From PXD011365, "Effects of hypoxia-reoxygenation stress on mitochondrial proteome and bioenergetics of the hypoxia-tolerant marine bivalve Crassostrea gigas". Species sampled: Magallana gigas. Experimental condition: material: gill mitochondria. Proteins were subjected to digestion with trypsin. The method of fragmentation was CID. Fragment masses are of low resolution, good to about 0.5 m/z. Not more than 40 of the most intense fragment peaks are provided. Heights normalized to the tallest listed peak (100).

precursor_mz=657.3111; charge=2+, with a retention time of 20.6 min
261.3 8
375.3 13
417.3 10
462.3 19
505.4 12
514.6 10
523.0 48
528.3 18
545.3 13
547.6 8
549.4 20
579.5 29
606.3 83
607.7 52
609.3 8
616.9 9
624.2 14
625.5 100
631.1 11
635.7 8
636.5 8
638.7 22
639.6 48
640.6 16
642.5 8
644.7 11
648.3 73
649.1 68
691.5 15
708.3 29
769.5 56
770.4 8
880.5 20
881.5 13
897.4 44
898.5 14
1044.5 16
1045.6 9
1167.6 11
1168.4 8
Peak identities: 261.3 y2; 375.3 y3; 417.3 b4; 462.3 y4; 523.0 y9 2+; 528.3 b5-NH3; 545.3 b5; 549.4 y5; 579.5 y10 2+; 606.3 y6; 607.7 y11 2+; 648.3 precursor-H2O 2+; 691.5 b6-NH3; 708.3 b6; 769.5 y7; 770.4 y7 iso1; 880.5 y8-NH3; 881.5 y8-NH3 iso1; 897.4 y8; 898.5 y8 iso1; 1044.5 y9; 1045.6 y9 iso1; 1167.6 b11; 1168.4 b11 iso1
Peptide call: VGLM(ox)QYGSSNNK (prob. 99%)
Modifications: oxidation on M4
Calculated mass: 1312.6082 Da
Precursor error: -0.4 ppm
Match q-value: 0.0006
Residues whose order the peaks leave open: none